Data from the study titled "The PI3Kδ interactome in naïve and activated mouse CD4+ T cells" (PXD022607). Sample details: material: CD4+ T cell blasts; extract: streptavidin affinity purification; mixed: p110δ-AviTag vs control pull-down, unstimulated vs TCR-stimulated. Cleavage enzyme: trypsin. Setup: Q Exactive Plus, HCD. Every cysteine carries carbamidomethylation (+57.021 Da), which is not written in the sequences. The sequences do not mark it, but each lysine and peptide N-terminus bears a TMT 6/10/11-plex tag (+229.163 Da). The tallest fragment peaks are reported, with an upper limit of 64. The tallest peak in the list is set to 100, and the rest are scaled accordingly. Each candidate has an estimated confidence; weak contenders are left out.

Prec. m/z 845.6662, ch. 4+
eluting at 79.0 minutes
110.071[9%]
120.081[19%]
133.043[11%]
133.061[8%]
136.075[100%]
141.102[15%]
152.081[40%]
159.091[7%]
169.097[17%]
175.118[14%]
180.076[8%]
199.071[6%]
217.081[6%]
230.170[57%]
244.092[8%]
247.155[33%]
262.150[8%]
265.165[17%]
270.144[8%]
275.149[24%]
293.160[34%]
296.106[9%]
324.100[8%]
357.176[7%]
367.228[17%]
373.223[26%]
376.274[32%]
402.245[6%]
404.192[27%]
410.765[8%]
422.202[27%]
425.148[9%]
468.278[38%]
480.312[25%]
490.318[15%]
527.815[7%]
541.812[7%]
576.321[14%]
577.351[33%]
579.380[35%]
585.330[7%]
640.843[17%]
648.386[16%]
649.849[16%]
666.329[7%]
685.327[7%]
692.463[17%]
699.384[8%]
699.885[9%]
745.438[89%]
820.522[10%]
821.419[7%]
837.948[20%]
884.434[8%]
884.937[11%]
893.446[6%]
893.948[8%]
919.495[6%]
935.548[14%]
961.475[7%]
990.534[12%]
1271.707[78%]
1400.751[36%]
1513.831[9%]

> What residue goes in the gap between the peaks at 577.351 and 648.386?
They sit 71.035 apart, and that matches alanine (A) (residue mass 71.037).

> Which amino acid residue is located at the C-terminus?
K, lysine.

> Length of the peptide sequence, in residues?
It contains 25 residues.

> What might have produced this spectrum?
1. HLVLQDFSEVEDSGYYVCYTPASNK, probability 99%

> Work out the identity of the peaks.
imm(Y)	136.075
y5	745.438
intact tag	230.170
b6²⁺	468.278
b3	579.380
y3	577.351
y1	376.274
y5²⁺	373.223
b2	480.312
imm(F)	120.081
int PA	169.097
b9-H2O²⁺	640.843
b1	367.228
b4	692.463
y4	648.386
b9²⁺	649.849
int PA-CO	141.102
y2	490.318
b6	935.548
b8-H2O²⁺	576.321
b14-NH3²⁺	884.937
imm(C(cam))	133.043
b5	820.522
int CYT	425.148
int CY-CO	296.106
imm(H)	110.071
b10²⁺+i	699.885
b10²⁺	699.384
b5²⁺	410.765
b14²⁺+i	893.948
int QD	244.092
int CY	324.100
int TPA	270.144
b14-H2O²⁺	884.434
b8²⁺	585.330
b7²⁺	541.812
int LQD	357.176
b12²⁺	821.419
int SE	217.081
int SE-H2O	199.071
b14²⁺	893.446

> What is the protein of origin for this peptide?
T-cell surface glycoprotein CD3 epsilon chain (Cd3e, P22646), residues 66 to 90.